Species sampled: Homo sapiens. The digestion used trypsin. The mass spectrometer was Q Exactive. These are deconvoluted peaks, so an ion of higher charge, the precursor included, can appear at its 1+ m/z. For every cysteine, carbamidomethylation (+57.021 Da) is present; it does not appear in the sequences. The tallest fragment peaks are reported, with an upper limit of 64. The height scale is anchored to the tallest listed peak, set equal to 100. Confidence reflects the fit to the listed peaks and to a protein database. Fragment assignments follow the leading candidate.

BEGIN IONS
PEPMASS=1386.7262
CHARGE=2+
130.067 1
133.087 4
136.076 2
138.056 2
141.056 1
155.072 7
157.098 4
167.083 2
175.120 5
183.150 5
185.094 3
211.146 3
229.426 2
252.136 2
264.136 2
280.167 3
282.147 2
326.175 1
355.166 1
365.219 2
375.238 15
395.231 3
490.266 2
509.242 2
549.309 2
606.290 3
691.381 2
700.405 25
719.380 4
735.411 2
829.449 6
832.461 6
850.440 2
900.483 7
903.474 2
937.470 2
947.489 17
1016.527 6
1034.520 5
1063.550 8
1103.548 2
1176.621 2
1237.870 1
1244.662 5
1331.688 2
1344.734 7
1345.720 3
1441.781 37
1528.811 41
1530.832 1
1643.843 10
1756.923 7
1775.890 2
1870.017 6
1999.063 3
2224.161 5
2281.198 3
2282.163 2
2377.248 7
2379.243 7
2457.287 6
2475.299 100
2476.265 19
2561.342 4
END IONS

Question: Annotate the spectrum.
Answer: 175.12 y1+ +R, 375.24 y3+ +SL, 490.27 y4+ +D, 700.41 y6+ +PL, 829.45 y7+ +E, 900.48 y8+ +A, 1063.55 y9+ +Y, 1176.62 y10+ +L, 1344.73 y12+ +PA, 1441.78 y13+ +P, 1528.81 y14+ +S, 1643.84 y15+ +D, 1756.92 y16+ +L, 1870.02 y17+ +L, 1999.06 y18+ +E, 2224.16 y20+ +PQ, 2281.20 y21+ +G, 2475.30 y23+ +PP, 211.15 b2+ +LP, 395.23 b4+ +SP, 549.31 b6+ +PG, 903.47 b9+ +PQE, 1244.66 b12+ +LLD, 1331.69 b13+ +S, 2457.29 y23-H2O+, 280.17 b3-H2O+, 183.15 a2+, 157.10 internal PS-CO, 167.08 internal PS-H2O, 185.09 internal PS, 252.14 internal PPG, 264.14 internal PSP-H2O, 282.15 internal PSP, 326.18 internal PLD, 355.17 internal PQE, 509.24 internal PGPQE, 606.29 internal PPGPQE, 136.08 Imm-Y

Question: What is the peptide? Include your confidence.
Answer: {"LPSPPGPQELLDSPPALYAEPLDSLR": "99%"}

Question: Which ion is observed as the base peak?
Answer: Peak at m/z 2475.299, assigned y23+: the last 23 residues (PPGPQELLDSPPALYAEPLDSLR), charge 1+.

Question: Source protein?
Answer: Docking protein 1 (DOK1, Q99704), residues 279 to 304.